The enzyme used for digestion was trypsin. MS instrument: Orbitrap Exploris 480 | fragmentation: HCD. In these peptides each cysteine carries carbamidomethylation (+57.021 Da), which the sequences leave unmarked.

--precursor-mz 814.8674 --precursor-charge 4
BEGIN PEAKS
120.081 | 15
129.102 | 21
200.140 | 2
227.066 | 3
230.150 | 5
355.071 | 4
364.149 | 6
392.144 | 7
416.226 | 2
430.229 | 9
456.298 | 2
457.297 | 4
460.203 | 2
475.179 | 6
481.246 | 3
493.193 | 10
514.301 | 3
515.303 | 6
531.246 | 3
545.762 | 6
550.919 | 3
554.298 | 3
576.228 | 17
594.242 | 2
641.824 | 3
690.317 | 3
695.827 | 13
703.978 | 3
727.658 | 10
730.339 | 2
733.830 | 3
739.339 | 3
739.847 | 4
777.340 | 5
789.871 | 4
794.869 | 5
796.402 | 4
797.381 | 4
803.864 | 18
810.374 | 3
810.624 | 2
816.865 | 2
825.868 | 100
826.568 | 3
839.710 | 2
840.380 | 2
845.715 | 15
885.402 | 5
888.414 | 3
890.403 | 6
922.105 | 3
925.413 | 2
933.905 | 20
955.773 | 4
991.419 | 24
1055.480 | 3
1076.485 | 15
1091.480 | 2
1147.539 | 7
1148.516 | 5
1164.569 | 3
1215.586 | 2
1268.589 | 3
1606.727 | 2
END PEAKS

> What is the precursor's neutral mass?
Result 3255.440 Da; calc: (m/z − 1.00728) × 4.

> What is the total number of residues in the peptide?
Length: 32 residues.

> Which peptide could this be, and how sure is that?
1. [Acetyl]-SDFTTKPAADAKDSEPSSSSDEAGSSSRPSGR: high

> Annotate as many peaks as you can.
120.081 imm(F); 200.140 int(AK); 227.066 b2-18; 230.150 int(TK); 364.149 a3; 392.144 b3; 416.226 y4; 460.203 int(KDSE); 475.179 b4-18; 481.246 y10^2+; 493.193 b4; 545.762 y11^2+; 550.919 y17^3+; 576.228 b5-18; 594.242 b5; 690.317 y14^2+; 695.827 b13^2+; 703.978 y21^3+; 727.658 y22^3+; 730.339 b14-18^2+; 733.830 y15^2+; 739.339 b14^2+; 739.847 b14^2+ M+1; 777.340 y16^2+; 794.869 b15-18^2+; 803.864 b15^2+; 810.374 p-18^4+; 810.624 p-17^4+; 816.865 y17-18^2+; 825.868 y17^2+; 845.715 y26^3+; 888.414 y27^3+; 890.403 y18^2+; 922.105 y28^3+; 933.905 y19^2+; 955.773 y29^3+; 991.419 y20^2+; 1055.480 y21^2+; 1076.485 b10; 1147.539 b11; 1148.516 y23^2+; 1606.727 b15

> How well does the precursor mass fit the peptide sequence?
Calculated m/z: 814.8673; error: +0.2 ppm.

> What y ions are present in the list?
y4, y10, y11, y14, y15, y16, y17, y18, y19, y20, y21, y22, y23, y26, y27, y28 and y29.